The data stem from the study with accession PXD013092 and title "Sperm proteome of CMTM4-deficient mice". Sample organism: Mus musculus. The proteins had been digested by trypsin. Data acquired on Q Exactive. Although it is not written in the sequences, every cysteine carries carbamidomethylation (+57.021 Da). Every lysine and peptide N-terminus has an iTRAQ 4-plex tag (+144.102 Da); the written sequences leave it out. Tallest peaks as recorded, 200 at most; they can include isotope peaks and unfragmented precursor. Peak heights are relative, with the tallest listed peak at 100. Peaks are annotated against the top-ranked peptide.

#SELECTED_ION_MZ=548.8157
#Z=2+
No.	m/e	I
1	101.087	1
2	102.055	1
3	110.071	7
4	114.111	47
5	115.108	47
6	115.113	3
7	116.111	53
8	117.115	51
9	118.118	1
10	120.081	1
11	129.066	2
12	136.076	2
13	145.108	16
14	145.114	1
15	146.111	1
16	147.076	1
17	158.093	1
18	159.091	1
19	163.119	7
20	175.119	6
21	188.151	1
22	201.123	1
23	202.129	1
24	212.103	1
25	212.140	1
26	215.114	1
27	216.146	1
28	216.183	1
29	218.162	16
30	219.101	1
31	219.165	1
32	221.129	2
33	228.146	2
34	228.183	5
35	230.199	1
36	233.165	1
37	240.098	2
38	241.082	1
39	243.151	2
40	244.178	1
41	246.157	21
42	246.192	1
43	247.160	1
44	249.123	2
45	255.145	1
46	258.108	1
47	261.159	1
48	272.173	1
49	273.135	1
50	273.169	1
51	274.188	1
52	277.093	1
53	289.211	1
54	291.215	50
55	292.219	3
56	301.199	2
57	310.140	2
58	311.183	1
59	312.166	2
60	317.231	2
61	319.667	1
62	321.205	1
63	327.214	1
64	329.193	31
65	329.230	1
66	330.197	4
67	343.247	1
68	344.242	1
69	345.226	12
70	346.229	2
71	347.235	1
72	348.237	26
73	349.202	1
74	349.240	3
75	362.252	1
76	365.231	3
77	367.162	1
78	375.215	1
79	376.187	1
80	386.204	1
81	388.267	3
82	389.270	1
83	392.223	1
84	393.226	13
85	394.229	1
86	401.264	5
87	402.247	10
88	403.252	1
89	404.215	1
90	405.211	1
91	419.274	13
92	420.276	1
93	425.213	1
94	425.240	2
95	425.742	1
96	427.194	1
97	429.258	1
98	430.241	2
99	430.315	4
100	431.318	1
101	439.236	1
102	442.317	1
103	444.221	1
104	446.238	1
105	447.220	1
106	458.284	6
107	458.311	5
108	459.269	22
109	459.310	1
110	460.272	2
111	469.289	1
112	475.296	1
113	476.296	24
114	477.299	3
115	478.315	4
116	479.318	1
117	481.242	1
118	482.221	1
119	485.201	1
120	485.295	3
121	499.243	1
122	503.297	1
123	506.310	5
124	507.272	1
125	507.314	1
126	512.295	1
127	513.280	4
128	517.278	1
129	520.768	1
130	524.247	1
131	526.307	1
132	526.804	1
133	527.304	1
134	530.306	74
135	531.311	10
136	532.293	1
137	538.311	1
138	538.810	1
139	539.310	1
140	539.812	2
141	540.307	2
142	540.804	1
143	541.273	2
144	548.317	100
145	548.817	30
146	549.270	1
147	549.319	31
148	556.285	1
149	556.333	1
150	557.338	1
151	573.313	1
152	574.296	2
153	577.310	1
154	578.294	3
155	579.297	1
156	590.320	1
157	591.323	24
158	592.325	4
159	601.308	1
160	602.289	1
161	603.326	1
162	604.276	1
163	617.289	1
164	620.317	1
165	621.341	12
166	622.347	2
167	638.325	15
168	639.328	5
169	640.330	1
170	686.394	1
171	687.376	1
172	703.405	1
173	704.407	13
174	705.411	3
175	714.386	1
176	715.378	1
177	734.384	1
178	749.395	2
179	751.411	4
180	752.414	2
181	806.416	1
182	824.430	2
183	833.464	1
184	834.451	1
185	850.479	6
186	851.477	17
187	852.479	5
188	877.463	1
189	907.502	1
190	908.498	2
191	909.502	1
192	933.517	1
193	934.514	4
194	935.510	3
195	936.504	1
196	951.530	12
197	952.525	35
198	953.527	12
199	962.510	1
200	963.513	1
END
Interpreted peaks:
291.215,y1 +K
348.237,y2 +G
476.296,y3 +Q
591.323,y4 +D
704.407,y5 +I
851.477,y6 +F
246.157,b1 +T
393.226,b2 +F
506.310,b3 +I
621.341,b4 +D
749.395,b5 +Q
806.416,b6 +G
274.188,y1-17
458.284,y3-18
459.269,y3-17
573.313,y4-18
574.296,y4-17
686.394,y5-18
687.376,y5-17
833.464,y6-18
834.451,y6-17
375.215,b2-18
603.326,b4-18
218.162,a1
365.231,a2
478.315,a3
539.812,prec-18(2+)
540.307,prec-17(2+)
548.817,prec(2+)
233.165,internal FI-28
261.159,internal FI
376.187,internal FID
120.081,imm F
145.108,tag ion
114.111,reporter
115.108,reporter
115.113,reporter
116.111,reporter
117.115,reporter
118.118,reporter isotope
146.111,tag ion isotope
219.165,a1 isotope
247.160,b1 isotope
292.219,y1 isotope
349.240,y2 isotope
394.229,b2 isotope
460.272,y3-17 isotope
477.299,y3 isotope
479.318,a3 isotope
507.314,b3 isotope
540.804,prec-17(2+) isotope
549.319,prec(2+) isotope
592.325,y4 isotope
622.347,b4 isotope
705.411,y5 isotope
852.479,y6 isotope
Possible peptides:
  TFIDQGK: 99%
Chemical formula: C44[13C]6H81N11[15N]2O14
Calculated monoisotopic mass: 1095.6168 Da
Error: +0.0 ppm
Backbone bonds with an ion: 6 of 6
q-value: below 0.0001
Source protein: GTP:AMP phosphotransferase AK3, mitochondrial (Ak3, Q9WTP7)
Location: 58-64
Species: Mus musculus
Neutral mass: 1095.617 Da